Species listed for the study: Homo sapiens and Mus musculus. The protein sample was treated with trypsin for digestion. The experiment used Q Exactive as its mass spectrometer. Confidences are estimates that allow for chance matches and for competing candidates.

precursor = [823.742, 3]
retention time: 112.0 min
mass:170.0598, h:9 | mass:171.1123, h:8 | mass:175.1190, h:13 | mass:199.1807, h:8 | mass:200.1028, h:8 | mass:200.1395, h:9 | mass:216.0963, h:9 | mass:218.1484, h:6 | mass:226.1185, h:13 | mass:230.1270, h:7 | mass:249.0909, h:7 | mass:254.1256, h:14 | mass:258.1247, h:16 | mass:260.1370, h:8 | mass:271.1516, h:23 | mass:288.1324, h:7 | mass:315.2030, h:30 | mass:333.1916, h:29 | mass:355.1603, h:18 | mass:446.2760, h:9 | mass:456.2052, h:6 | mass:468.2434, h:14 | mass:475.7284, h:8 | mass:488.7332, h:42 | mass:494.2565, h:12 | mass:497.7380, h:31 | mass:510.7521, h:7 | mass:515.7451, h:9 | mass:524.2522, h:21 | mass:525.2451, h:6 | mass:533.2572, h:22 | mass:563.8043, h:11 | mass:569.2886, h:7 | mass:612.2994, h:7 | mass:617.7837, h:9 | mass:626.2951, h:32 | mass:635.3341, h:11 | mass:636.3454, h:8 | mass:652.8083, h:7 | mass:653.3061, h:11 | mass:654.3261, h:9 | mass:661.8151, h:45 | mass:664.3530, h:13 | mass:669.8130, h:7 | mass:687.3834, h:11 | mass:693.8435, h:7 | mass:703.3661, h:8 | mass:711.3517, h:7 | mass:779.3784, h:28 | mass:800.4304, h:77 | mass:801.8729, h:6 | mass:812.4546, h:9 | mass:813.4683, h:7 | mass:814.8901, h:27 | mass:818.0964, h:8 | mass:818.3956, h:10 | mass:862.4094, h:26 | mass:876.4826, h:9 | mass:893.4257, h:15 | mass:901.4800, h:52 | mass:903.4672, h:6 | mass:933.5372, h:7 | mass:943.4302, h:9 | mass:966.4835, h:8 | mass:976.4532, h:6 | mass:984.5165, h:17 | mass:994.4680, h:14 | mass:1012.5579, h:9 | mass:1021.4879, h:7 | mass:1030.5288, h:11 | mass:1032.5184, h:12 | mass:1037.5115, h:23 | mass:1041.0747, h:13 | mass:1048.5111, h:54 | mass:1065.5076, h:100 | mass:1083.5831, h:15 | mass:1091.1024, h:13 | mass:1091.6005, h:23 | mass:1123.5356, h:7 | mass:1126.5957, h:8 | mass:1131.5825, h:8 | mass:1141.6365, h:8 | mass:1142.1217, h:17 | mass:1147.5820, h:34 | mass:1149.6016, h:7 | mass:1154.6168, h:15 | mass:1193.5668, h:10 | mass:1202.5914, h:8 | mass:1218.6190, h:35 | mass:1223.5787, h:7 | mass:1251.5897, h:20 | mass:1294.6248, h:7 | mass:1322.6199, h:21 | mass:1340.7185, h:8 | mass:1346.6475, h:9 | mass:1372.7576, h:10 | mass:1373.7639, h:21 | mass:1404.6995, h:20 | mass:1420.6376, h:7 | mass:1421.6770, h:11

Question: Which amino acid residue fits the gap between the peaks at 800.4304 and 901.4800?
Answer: Gap: 101.0496 | Match: threonine (T) | Residue mass: 101.0477

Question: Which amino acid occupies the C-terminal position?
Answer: That is lysine (K).

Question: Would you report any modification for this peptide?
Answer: Yes. Modification(s): oxidation on M15.

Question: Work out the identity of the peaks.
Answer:
171.1123 internal AV
200.1028 internal GAA
216.0963 internal NT
226.1185 internal PQ
230.1270 internal AW-CO
249.0909 internal M[Oxidation]T
254.1256 b2-NH3
258.1247 internal AW
271.1516 b2
333.1916 y2
355.1603 internal PQE
446.2760 y3
456.2052 internal TPQE
468.2434 internal PQEL
488.7332 b10-H2O^2
497.7380 b10^2
524.2522 b11-H2O^2
533.2572 b11^2
617.7837 b12-NH3^2
626.2951 b12^2
652.8083 b13-H2O^2
653.3061 b13-NH3^2
654.3261 internal PQELW
661.8151 b13^2
664.3530 b7
693.8435 y11-H2O^2
711.3517 b14^2
779.3784 b8
800.4304 y6
893.4257 b9
901.4800 y7
976.4532 b10-H2O
984.5165 y8-CH4SO
994.4680 b10
1037.5115 a11
1048.5111 y8
1065.5076 b11
1083.5831 y9-CH4SO
1147.5820 y9
1154.6168 y10-CH4SO
1218.6190 y10
1251.5897 b12
1294.6248 a13
1322.6199 b13
1404.6995 y11

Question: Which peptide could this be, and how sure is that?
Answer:
#1 NRPPGAADNTAWAVM[Oxidation]TPQELWK | 99%

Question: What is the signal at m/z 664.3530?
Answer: Ion: b7. m/z: 664.3530. Corresponds to the first 7 residues (NRPPGAA), charge 1+.

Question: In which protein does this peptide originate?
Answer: Clustered mitochondria protein homolog (CLUH, O75153, Homo sapiens), residues 875 to 896; it is shared, with other genes numbering 1.

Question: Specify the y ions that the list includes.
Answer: y2, y3, y6, y7, y8, y9, y10 and y11.

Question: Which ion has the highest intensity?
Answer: m/z 1065.5076 is labelled b11, which refers to the first 11 residues (NRPPGAADNTA), charge 1+.